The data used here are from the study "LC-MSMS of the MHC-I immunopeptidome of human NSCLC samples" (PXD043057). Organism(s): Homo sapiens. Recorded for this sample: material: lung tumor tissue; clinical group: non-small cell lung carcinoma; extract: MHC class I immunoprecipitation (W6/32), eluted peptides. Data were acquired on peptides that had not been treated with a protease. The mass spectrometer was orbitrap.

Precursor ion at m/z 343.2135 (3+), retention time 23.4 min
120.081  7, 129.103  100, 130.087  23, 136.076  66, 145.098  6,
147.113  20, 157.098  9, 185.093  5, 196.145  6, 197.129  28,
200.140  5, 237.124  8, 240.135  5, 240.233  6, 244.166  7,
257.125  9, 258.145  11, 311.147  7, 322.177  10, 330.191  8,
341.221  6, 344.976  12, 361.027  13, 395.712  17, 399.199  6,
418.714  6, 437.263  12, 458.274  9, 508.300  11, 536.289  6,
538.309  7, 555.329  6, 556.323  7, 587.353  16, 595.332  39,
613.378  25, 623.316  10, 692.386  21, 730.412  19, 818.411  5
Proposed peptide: QLAKAQLQK [very likely]
Elemental formula: C45H82N14O13
Theoretical neutral mass: 1026.6186 Da
Precursor error: +0.1 ppm
Bonds covered: 2 of 8
From protein: Clathrin heavy chain 1 (CLTC, Q00610)
Position in protein: 1110-1118
Order taken from the database: Q1-K4, A5-Q8
Peak labels: y1-H2O 129.103, y1-NH3 130.087, y1 147.113, y5 587.353, y2-NH3 258.145